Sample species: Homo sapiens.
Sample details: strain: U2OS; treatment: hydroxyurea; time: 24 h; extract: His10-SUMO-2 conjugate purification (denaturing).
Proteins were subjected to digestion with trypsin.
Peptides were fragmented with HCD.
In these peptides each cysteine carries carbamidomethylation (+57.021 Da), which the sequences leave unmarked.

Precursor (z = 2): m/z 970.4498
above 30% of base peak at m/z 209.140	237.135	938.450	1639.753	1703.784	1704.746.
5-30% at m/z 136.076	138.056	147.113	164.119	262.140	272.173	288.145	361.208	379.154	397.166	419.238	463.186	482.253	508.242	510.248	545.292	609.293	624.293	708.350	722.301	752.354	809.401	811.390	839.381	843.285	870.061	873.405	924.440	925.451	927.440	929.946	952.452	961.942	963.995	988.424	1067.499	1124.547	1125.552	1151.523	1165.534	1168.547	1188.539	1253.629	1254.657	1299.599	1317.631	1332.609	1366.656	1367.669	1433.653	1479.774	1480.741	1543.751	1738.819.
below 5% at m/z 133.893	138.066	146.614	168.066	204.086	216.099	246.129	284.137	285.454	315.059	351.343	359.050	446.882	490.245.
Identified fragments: 136.076 -> imm. Y | 147.113 -> y1 | 209.140 -> a2 | 216.099 -> int. QS | 237.135 -> b2 | 262.140 -> y2 | 361.208 -> y3 | 379.154 -> b3-H2O | 397.166 -> b3 | 463.186 -> int. TM[Oxidation]VD | 482.253 -> a4 | 508.242 -> y4 | 510.248 -> b4 | 545.292 -> y5-CH4SO | 609.293 -> y5 | 624.293 -> b5 | 752.354 -> b6 | 809.401 -> y7-CH4SO | 811.390 -> a7 | 839.381 -> b7 | 873.405 -> y7 | 938.450 -> precursor-CH4SO^2 | 952.452 -> b8 | 961.942 -> precursor-NH3^2 | 988.424 -> y8 | 1067.499 -> b9 | 1124.547 -> y10-CH4SO | 1125.552 -> y10-CH4SO iso1 | 1151.523 -> b10-NH3 | 1168.547 -> b10 | 1188.539 -> y10 | 1299.599 -> y11-NH3 | 1366.656 -> y12-CH4SO | 1367.669 -> y12-CH4SO iso1 | 1543.751 -> y13 | 1703.784 -> y14
What it could be:
* HVCLNQSIDTYTM[Oxidation]VDK - 0.99
Mods: oxidation on M13
Intensity explained: 65%
Cleavages seen: 14 of 15
Source protein: Zinc finger and BTB domain-containing protein 2 (ZBTB2, Q8N680)
Organism: Homo sapiens
Neutral mass: 1938.885 Da
Order taken from the database: H1-V2